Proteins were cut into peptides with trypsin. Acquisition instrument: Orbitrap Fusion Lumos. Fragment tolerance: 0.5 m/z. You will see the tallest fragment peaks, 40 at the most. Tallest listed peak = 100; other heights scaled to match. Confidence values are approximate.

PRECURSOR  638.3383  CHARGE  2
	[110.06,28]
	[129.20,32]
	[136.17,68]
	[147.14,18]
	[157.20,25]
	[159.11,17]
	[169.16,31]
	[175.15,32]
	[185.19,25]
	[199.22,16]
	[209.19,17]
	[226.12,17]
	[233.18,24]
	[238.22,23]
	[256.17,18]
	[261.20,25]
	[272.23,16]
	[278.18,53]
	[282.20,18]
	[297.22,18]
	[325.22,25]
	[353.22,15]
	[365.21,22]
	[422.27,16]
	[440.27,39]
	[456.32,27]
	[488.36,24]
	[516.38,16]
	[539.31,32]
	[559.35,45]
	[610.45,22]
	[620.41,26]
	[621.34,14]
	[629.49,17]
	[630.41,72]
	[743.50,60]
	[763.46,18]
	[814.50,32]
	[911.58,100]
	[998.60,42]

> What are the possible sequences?
YNSPALAAEAIR
Confidence: 0.99

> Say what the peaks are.
157.20 -> y1-H2O | 175.15 -> y1 | 261.20 -> b2-NH3 | 278.18 -> b2 | 365.21 -> b3 | 456.32 -> y9^2 | 488.36 -> y4 | 516.38 -> b5-NH3 | 559.35 -> y5 | 629.49 -> p-H2O^2 | 630.41 -> y6 | 743.50 -> y7 | 814.50 -> y8 | 911.58 -> y9 | 998.60 -> y10

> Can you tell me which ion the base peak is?
Peak m/z 911.58 -> y9: the last 9 residues (PALAAEAIR), charge 1+.

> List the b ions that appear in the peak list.
b2 and b3.